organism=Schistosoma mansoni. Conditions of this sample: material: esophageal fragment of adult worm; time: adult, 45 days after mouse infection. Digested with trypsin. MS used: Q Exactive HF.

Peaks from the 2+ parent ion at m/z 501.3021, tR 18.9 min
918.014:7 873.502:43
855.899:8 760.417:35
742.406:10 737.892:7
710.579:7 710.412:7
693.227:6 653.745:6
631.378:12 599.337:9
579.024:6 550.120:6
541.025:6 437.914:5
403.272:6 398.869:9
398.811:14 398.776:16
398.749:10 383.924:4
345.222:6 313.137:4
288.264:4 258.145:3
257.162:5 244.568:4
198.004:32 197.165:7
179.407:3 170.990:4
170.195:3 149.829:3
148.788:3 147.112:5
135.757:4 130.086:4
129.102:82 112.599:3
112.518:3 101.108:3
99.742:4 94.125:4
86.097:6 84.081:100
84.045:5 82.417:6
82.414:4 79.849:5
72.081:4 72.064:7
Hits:
1) KLELDKQK 99%
Modified residues: none | Molecular formula: C44H80N12O14 | Monoisotopic mass: 1000.5917 Da | Error: -2.0 ppm | Explained intensity: 59% | Bond coverage: 5 of 7 | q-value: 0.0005 | Protein match: LTD domain-containing protein (A0A5K4FFR4) | Position in protein: 81-88
Fragment assignments:
84.081 K-NH3 immonium
129.102 y1-H2O
873.502 y7
760.417 y6
631.378 y5
742.406 y6-H2O
599.337 b5
710.412 b6-NH3
86.097 L/I immonium
403.272 y3
147.112 y1
84.045 E-H2O immonium
257.162 y2-H2O
130.086 y1-NH3
258.145 y2-NH3
101.108 a1